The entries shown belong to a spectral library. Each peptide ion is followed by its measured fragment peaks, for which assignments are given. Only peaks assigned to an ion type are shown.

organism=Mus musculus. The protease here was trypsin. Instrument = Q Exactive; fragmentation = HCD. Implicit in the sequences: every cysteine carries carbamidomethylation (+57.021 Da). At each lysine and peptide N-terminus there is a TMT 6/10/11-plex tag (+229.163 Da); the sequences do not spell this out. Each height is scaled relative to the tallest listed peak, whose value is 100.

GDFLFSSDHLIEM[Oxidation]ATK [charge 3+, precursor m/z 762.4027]
110.072 → 100 "immonium H"
120.081 → 18 "immonium F"
223.156 → 5 "internal-HL-CO"
225.099 → 8 "internal-DH-CO"
230.171 → 25 "whole tag"
235.108 → 2 "internal-FS"
251.151 → 6 "internal-HL"
253.093 → 3 "internal-DH"
322.115 → 2 "internal-SDH-H2O"
340.126 → 3 "internal-SDH"
376.276 → 26 "y1"
402.219 → 18 "b2"
427.159 → 2 "internal-SSDH"
437.169 → 2 "internal-FSSD"
477.325 → 19 "y2"
521.293 → 3 "a3"
548.361 → 18 "y3"
549.288 → 15 "b3"
609.293 → 4 "b9-H2O^2+"
618.299 → 31 "b9^2+"
631.398 → 23 "y4-CH4SO"
634.377 → 4 "a4"
662.372 → 32 "b4"
674.840 → 6 "b10^2+"
695.397 → 2 "y4"
731.388 → 2 "b11^2+"
760.441 → 24 "y5-CH4SO"
781.445 → 4 "a5"
809.441 → 18 "b5"
824.441 → 4 "y5"
868.481 → 2 "a6"
873.526 → 24 "y6-CH4SO"
878.463 → 3 "b6-H2O"
896.473 → 7 "b6"
937.524 → 2 "y6"
965.495 → 3 "b7-H2O"
983.501 → 3 "b7"
986.610 → 4 "y7-CH4SO"
1080.523 → 2 "b8-H2O"
1098.532 → 47 "b8"
Assignment confidence: very strong, 99%

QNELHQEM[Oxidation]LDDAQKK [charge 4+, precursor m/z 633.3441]
101.072 → 6 "immonium Q"
110.072 → 100 "immonium H"
230.170 → 90 "whole tag"
251.150 → 9 "internal-LH"
266.125 → 11 "internal-HQ"
358.229 → 19 "b1"
376.276 → 51 "y1"
426.233 → 19 "b5^2+"
466.819 → 65 "y4^2+"
472.272 → 17 "b2"
490.262 → 21 "b6^2+"
524.332 → 34 "y5^2+"
554.784 → 9 "b7^2+"
573.316 → 24 "a3"
581.847 → 24 "y6^2+"
601.315 → 92 "b3"
638.386 → 9 "y7^2+"
686.406 → 15 "a4"
714.399 → 73 "b4"
851.456 → 14 "b5"
Assignment confidence: very strong, 99%

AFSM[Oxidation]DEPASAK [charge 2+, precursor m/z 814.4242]
120.081 → 2 "immonium F"
169.097 → 3 "internal-PA"
230.171 → 100 "whole tag"
273.213 → 32 "a1"
301.208 → 58 "b1"
376.276 → 38 "y1"
420.281 → 25 "a2"
447.314 → 24 "y2"
448.277 → 33 "b2"
507.314 → 14 "a3"
516.336 → 3 "y3-H2O"
517.298 → 3 "b3-H2O"
534.346 → 24 "y3"
535.309 → 19 "b3"
605.383 → 7 "y4"
618.346 → 8 "b4-CH4SO"
684.425 → 3 "y5-H2O"
702.435 → 64 "y5"
733.373 → 60 "b5-CH4SO"
782.425 → 88 "parent-CH4SO^2+"
797.371 → 6 "b5"
831.478 → 26 "y6"
862.415 → 25 "b6-CH4SO"
926.412 → 3 "b6"
946.505 → 7 "y7"
959.467 → 4 "b7-CH4SO"
1029.544 → 7 "y8-CH4SO"
1116.574 → 7 "y9-CH4SO"
1188.572 → 3 "b10-CH4SO"
1263.647 → 6 "y10-CH4SO"
Assignment confidence: very strong, 99%

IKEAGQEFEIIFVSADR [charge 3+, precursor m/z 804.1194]
112.087 → 6 "immonium R-NH3"
120.081 → 37 "immonium F"
158.093 → 12 "y1-NH3"
175.119 → 85 "y1"
219.149 → 6 "internal-FV-CO"
230.171 → 100 "whole tag"
233.166 → 6 "internal-IF-CO"
247.144 → 4 "internal-FV"
249.124 → 6 "internal-EF-CO"
261.160 → 8 "internal-IF"
273.120 → 9 "y2-NH3"
277.119 → 12 "internal-EF"
315.260 → 14 "a1"
343.255 → 15 "b1"
350.760 → 9 "b2^2+"
415.282 → 37 "b3^2+"
431.189 → 8 "y4-NH3"
448.216 → 18 "y4"
450.802 → 16 "b4^2+"
479.311 → 13 "b5^2+"
543.341 → 38 "b6^2+"
547.285 → 14 "y5"
607.862 → 76 "b7^2+"
681.396 → 31 "b8^2+"
694.352 → 32 "y6"
736.910 → 5 "b9-H2O^2+"
737.405 → 6 "b9-NH3^2+"
745.917 → 81 "b9^2+"
798.444 → 6 "parent-NH3^3+"
802.459 → 27 "b10^2+"
807.437 → 31 "y7"
829.557 → 7 "b3"
859.002 → 7 "b11^2+"
859.501 → 8 "b11^2+ M+1"
920.521 → 20 "y8"
1049.564 → 12 "y9"
1196.632 → 10 "y10"
1325.676 → 5 "y11"
Assignment confidence: very strong, 99%